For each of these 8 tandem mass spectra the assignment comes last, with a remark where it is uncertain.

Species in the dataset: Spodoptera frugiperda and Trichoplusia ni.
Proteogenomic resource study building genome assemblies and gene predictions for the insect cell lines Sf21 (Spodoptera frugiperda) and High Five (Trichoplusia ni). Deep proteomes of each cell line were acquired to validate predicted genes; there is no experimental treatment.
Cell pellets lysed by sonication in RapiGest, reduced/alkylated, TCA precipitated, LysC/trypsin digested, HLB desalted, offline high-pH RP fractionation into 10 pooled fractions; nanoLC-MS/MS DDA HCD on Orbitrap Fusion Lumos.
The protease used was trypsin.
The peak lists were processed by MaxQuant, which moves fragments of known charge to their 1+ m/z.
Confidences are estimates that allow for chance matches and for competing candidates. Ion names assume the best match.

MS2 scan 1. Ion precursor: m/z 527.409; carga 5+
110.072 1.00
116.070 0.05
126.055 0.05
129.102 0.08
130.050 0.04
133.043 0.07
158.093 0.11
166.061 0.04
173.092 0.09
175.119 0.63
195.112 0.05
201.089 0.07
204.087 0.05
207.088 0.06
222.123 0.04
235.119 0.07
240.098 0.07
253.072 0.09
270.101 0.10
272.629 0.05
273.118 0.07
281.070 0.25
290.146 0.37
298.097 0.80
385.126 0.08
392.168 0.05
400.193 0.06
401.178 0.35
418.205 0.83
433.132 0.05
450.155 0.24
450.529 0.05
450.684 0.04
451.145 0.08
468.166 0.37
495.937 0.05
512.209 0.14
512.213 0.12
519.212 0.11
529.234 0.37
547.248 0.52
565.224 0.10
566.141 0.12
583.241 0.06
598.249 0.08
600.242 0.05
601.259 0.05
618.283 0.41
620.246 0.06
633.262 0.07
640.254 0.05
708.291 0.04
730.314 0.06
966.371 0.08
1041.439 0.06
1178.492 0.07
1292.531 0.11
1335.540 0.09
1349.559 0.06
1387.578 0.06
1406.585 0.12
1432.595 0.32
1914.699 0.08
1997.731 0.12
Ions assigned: {"y1": 175.119, "y2": 290.146, "y3": 418.205, "y4": 547.248, "y5": 618.283, "b2": 298.097, "b3": 385.126, "b4": 566.141, "b17": 1914.699, "y1-NH3": 158.093, "y2-NH3": 273.118, "y3-H2O": 400.193, "y3-NH3": 401.178, "y4-H2O": 529.234, "y5-NH3": 601.259, "b4-H3PO4": 468.166, "b5-H3PO4": 565.224, "b18-H2O": 1997.731, "a1": 133.043, "a2": 270.101, "internal TA": 173.092, "internal PP": 195.112, "internal AE": 201.089, "internal PH": 235.119, "internal PPHDAD": 633.262, "imm H": 110.072}
Possible sequences: {"C[+57.0215]HST[+79.9663]PPPHDADSSHHNGTAEQDR": "75%", "C[+57.0215]HS[+79.9663]TPPPHDADSSHHNGTAEQDR": "10%"}
The site of the modification is ambiguous.
Precursor neutral mass: 2632.009 Da

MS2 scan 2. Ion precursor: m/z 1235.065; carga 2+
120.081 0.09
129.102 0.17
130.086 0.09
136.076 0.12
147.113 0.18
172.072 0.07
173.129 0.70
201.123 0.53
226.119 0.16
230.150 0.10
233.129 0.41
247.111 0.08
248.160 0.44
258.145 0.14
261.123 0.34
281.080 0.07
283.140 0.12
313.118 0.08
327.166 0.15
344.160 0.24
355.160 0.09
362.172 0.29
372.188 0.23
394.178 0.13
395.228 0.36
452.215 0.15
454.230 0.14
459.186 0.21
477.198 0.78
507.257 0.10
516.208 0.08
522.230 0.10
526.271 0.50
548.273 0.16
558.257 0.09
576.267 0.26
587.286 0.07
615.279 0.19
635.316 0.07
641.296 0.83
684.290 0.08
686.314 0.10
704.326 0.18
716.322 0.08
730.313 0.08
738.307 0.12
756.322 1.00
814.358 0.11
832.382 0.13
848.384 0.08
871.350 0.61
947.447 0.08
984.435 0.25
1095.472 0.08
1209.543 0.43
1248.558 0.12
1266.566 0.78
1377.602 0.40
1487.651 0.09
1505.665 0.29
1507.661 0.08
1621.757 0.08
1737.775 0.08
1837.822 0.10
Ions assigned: {"y1": 147.113, "y2": 248.160, "y3": 395.228, "y4": 526.271, "y5": 641.296, "y6": 756.322, "y7": 871.350, "y8": 984.435, "y10": 1209.543, "y11": 1266.566, "y14": 1621.757, "y16": 1837.822, "b2": 201.123, "b3": 258.145, "b4": 372.188, "b8": 848.384, "b9": 947.447, "y1-H2O": 129.102, "y1-NH3": 130.086, "y6-H2O": 738.307, "y9-NH3": 1095.472, "y11-H2O": 1248.558, "y12-NH3": 1377.602, "y13-NH3": 1505.665, "b4-NH3": 355.160, "b5-NH3": 452.215, "b6-NH3": 615.279, "b7-NH3": 716.322, "a2": 173.129, "a3": 230.150, "internal GN": 172.072, "internal PQ": 226.119, "internal PY-CO": 233.129, "internal PY": 261.123, "internal QGP": 283.140, "internal PYT-H2O": 344.160, "internal PYT": 362.172, "internal PQID": 454.230, "internal PYTD": 477.198, "internal PYTDV": 576.267, "internal PYTDVQ": 704.326, "imm F": 120.081, "imm Y": 136.076}
Possible sequences: {"TVGNPYTDVQQGPQIDN[+0.9840]DMFTK": "99%"}
Precursor neutral mass: 2468.115 Da

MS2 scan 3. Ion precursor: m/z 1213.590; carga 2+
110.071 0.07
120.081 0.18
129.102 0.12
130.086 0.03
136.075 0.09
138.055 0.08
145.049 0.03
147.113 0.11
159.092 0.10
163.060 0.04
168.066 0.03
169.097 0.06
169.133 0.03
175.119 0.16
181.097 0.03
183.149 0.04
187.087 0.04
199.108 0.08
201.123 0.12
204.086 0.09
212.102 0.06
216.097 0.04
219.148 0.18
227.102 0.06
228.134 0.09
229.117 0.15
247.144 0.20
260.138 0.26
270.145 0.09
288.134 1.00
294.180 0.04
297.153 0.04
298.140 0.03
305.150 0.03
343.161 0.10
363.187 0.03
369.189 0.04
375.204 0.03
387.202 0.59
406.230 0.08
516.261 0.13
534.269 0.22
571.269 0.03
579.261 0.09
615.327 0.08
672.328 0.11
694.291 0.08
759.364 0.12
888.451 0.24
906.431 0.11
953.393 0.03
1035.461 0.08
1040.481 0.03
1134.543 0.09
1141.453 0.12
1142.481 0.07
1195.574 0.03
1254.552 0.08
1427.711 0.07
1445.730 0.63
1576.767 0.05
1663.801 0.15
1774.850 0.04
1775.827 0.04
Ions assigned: {"y1": 147.113, "y4": 406.230, "y6": 672.328, "y7": 759.364, "y8": 906.431, "y10": 1134.543, "y13": 1445.730, "y14": 1576.767, "y15": 1663.801, "b2": 288.134, "b3": 387.202, "b4": 534.269, "y1-H2O": 129.102, "y1-NH3": 130.086, "y13-H2O": 1427.711, "y16-NH3": 1775.827, "b3-H2O": 369.189, "b4-H2O": 516.261, "b5-H2O": 615.327, "a2": 260.138, "internal PT-H2O": 181.097, "internal PT": 199.108, "internal VQ[+0.9840]-CO": 201.123, "internal VF-CO": 219.148, "internal VQ[+0.9840]": 229.117, "internal VF": 247.144, "imm H": 110.071, "imm F": 120.081, "imm W": 159.092}
Possible sequences: {"TWVFVQ[+0.9840]SMPTIVEFSHETASK via the M+1 peak": "90%"}
Precursor neutral mass: 2425.165 Da (M+1 peak)

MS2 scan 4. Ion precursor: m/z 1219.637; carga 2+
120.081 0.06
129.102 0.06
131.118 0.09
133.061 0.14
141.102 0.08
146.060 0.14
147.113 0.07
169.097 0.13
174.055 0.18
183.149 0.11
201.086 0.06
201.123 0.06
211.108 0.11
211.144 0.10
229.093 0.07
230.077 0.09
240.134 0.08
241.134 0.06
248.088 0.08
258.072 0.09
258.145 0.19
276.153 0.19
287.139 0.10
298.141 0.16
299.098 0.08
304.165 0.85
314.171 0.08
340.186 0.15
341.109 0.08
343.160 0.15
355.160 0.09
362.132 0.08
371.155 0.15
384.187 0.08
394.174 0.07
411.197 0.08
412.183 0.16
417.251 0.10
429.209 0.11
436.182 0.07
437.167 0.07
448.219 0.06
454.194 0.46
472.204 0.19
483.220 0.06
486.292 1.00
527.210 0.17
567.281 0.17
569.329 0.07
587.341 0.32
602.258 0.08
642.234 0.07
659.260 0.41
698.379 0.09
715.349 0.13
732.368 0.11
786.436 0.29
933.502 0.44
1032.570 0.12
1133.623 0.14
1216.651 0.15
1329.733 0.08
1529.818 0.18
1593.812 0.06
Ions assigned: {"y1": 147.113, "y2": 276.153, "y4": 486.292, "y5": 587.341, "y7": 786.436, "y8": 933.502, "y9": 1032.570, "y10": 1133.623, "y14": 1593.812, "b2": 304.165, "b3": 417.251, "b7": 732.368, "y1-H2O": 129.102, "y2-H2O": 258.145, "y5-H2O": 569.329, "y6-NH3": 698.379, "y11-CH4SO": 1216.651, "y12-CH4SO": 1329.733, "y14-CH4SO": 1529.818, "b7-NH3": 715.349, "internal PI-CO": 183.149, "internal AE": 201.086, "internal IS": 201.123, "internal PI": 211.144, "internal NGG": 229.093, "internal IAE": 314.171, "internal PIE": 340.186, "internal FAQT": 448.219, "imm F": 120.081}
Possible sequences: {"IW[+3.9949]ISNGGIAEIM[+15.9949]TVFAQTPIEK": "85%"}
Precursor neutral mass: 2437.259 Da

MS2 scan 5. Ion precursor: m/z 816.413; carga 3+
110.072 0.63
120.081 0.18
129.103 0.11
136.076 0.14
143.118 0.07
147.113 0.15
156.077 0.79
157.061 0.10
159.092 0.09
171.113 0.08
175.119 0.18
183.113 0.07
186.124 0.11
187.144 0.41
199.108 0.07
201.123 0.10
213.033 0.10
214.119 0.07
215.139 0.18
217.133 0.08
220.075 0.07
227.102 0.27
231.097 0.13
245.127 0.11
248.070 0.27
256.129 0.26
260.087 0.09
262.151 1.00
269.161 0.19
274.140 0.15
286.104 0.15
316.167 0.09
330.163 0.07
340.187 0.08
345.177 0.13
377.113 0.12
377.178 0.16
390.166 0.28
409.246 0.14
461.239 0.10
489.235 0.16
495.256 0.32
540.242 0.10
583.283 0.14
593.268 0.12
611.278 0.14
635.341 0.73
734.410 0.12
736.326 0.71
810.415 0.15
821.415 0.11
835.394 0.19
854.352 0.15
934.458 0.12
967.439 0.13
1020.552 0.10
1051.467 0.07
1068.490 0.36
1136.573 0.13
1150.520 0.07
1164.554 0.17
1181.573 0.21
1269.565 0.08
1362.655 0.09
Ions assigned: {"y1": 175.119, "y2": 262.151, "y3": 377.178, "y6": 736.326, "y7": 835.394, "y8": 934.458, "y10": 1164.554, "b2": 215.139, "b10": 1068.490, "b11": 1181.573, "y2-NH3": 245.127, "b10-NH3": 1051.467, "a2": 187.144, "internal IAM": 316.167, "internal VTE": 330.163, "imm H": 110.072, "imm F": 120.081}
Possible sequences: {"TIAMQHTNGNIVTEVVPFDDSR via the M+3 peak": "90%"}
Precursor neutral mass: 2446.217 Da (M+3 peak)

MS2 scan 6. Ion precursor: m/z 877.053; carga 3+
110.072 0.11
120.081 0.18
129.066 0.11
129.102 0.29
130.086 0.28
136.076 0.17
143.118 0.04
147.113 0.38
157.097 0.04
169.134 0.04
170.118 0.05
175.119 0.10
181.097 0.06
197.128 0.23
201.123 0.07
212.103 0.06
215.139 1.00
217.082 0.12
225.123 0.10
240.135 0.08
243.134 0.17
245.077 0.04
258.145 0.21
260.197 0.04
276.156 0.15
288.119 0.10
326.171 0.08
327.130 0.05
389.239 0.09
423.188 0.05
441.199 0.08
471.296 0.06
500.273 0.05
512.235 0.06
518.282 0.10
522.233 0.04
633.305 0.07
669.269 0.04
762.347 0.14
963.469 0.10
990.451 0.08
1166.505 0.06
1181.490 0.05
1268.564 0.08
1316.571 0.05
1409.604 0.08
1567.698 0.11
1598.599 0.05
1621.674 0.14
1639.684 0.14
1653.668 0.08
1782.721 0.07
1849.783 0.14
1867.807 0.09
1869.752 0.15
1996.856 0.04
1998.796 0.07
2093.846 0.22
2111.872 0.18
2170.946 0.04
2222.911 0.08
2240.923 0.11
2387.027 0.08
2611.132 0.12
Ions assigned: none
Possible sequences: none found
Precursor neutral mass: 2628.137 Da

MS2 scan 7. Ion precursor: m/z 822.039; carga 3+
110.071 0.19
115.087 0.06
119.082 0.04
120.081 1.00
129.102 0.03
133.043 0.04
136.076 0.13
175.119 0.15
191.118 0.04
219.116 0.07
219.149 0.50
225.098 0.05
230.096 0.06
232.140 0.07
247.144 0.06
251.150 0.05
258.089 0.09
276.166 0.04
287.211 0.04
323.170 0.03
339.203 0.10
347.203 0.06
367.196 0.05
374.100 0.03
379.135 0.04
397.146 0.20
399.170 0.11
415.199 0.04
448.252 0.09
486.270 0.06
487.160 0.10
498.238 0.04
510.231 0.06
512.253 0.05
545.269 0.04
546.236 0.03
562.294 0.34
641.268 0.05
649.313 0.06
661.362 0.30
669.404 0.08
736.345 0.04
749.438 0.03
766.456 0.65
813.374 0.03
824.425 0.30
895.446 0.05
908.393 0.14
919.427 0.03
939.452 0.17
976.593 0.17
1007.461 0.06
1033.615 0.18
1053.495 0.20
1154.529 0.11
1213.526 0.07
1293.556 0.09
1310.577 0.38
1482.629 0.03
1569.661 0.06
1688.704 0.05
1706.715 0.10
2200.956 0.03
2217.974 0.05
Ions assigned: {"y1": 175.119, "y2": 276.166, "y3": 347.203, "y4": 448.252, "y5": 562.294, "y6": 661.362, "y7": 824.425, "y8": 939.452, "y9": 1053.495, "y10": 1213.526, "y11": 1310.577, "y13": 1482.629, "y14": 1569.661, "y15": 1706.715, "y20": 2217.974, "b2": 247.144, "b8": 895.446, "b11": 1154.529, "y5-NH3": 545.269, "y11-NH3": 1293.556, "y15-H2O": 1688.704, "y20-NH3": 2200.956, "a2": 219.149, "internal HS": 225.098, "internal PC[+57.0215]-CO": 230.096, "internal IH": 251.150, "internal PC[+57.0215]": 258.089, "internal VD[-18.0106]GL": 367.196, "internal HSGD": 397.146, "internal D[-18.0106]GLM": 399.170, "internal DPC[+57.0215]N": 487.160, "imm H": 110.071, "imm F": 120.081, "imm C(cam)": 133.043, "imm Y": 136.076}
Possible sequences: {"FVD[-18.0106]GLMIHSGDPC[+57.0215]NDYVNTATR": "80%"}
Precursor neutral mass: 2463.095 Da

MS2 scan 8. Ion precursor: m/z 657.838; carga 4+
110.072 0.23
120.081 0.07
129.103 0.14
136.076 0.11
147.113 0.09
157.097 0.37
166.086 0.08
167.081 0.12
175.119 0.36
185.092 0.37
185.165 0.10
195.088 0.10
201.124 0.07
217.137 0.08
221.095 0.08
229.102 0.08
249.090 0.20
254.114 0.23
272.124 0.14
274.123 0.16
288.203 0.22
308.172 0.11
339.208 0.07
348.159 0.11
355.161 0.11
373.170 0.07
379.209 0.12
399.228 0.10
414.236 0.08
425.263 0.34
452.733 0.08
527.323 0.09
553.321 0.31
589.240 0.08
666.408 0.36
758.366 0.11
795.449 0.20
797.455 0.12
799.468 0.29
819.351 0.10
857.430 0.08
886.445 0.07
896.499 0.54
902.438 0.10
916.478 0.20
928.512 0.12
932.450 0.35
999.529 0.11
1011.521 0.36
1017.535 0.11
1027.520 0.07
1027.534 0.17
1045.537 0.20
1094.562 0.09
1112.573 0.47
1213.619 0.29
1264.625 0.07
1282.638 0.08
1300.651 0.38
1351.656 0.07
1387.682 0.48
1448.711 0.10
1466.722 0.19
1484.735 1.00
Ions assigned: {"y1": 175.119, "y2": 288.203, "y3": 425.263, "y4": 553.321, "y5": 666.408, "y6": 795.449, "y7": 896.499, "y8": 1011.521, "y9": 1112.573, "y10": 1213.619, "y11": 1300.651, "y12": 1387.682, "y13": 1484.735, "b2": 249.090, "b3": 348.159, "b9": 932.450, "b10": 1045.537, "y9-H2O": 1094.562, "y11-H2O": 1282.638, "y13-H2O": 1466.722, "b2-CH4SO": 185.092, "b10-H2O": 1027.520, "a2": 221.095, "a10": 1017.535, "internal VG-CO": 129.103, "internal VG": 157.097, "internal TV": 201.124, "internal PSS-H2O": 254.114, "internal PSS": 272.124, "internal PSST": 373.170, "internal LQH": 379.209, "internal KN[+0.9840]GL": 414.236, "imm H": 110.072}
Possible sequences: {"M[+15.9949]TVGNKN[+0.9840]GLLVPSSTTDTELQHIR": "75%", "M[+15.9949]TVGN[+0.9840]KNGLLVPSSTTDTELQHIR": "15%"}
Precursor neutral mass: 2627.323 Da